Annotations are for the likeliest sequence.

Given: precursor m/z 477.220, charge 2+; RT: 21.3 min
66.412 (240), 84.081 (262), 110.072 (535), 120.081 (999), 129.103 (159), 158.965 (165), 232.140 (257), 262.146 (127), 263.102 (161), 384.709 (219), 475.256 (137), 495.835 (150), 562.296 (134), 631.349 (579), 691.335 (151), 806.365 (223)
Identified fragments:
y4	475.26
y5 +S	562.30
y6 +E	691.34
y7 +D	806.37
b2 +FD	263.10
y1-H2O	129.10
K-NH3 immonium	84.08
F immonium	120.08
Best match: FDESGRDK (firm, 99%)
Formula: C39H60N12O16
Calculated monoisotopic mass: 952.4250 Da
Explained intensity: 49%
Protein match: mRNA transport regulator MTR2 (MTR2, P34232)
Taxon: Saccharomyces cerevisiae
Precursor neutral mass: 952.425 Da

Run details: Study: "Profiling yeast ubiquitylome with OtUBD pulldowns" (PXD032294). Biological source: Saccharomyces cerevisiae. Experimental condition: material: whole cell lysate, affinity pulldown eluate; medium: YPD; time: mid-exponential phase. The proteins had been digested by trypsin. The measurements were made on Q Exactive.